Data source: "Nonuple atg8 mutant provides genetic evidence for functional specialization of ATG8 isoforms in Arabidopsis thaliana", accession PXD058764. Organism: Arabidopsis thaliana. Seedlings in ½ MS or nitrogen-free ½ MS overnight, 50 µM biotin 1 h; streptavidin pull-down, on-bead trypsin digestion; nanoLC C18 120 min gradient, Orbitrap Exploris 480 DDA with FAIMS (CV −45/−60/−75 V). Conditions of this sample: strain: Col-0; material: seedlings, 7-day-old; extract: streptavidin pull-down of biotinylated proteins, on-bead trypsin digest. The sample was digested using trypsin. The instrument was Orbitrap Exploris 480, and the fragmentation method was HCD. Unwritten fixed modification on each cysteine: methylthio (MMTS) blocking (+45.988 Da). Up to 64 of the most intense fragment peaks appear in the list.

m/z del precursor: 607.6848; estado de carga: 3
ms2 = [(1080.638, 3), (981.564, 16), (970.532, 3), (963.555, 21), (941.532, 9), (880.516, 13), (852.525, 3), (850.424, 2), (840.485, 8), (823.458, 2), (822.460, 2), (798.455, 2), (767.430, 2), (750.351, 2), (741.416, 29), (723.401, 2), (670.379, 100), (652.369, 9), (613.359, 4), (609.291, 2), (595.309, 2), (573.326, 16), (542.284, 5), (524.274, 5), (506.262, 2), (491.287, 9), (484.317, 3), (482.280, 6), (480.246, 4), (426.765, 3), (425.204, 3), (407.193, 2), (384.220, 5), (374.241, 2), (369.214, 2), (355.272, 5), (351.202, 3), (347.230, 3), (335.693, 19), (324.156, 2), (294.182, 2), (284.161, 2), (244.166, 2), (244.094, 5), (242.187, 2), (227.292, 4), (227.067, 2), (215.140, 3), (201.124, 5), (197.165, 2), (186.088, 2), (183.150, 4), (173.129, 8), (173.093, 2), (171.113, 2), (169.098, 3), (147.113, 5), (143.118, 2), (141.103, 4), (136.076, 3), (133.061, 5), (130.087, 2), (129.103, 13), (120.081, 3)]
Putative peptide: KIIEEGPITVAPPETVK (99%)
Mods: none | Chemical formula: C83H141N19O26 | Calculated monoisotopic mass: 1820.0295 Da | Precursor mass error: +1.7 ppm | Intensity explained: 83% | Neutral mass: 1820.033 Da
Fragment matches:
* 670.379 = b6
* 741.416 = y7
* 963.555 = b9-H2O
* 335.693 = b6++
* 981.564 = b9
* 573.326 = y5
* 129.103 = y1-H2O
* 880.516 = b8
* 491.287 = b9++
* 652.369 = b6-H2O
* 941.532 = y9
* 173.129 = int(TV-CO)
* 840.485 = y8
* 482.280 = b9-H2O++
* 384.220 = b7++
* 147.113 = y1
* 524.274 = int(PPETV)
* 355.272 = b3
* 201.124 = int(TV)
* 613.359 = b5
* 141.103 = int(AP-CO)
* 347.230 = y3
* 169.098 = int(AP)
* 852.525 = a8
* 425.204 = int(PPET)
* 484.317 = b4
* 1080.638 = b10
* 215.140 = int(IT)
* 767.430 = b7
* 324.156 = int(PPE)
* 143.118 = int(VA-CO)
* 369.214 = int(GPIT)
* 171.113 = int(VA)
* 242.187 = b2
* 130.087 = y1-NH3
* 823.458 = y8-NH3
* 723.401 = y7-H2O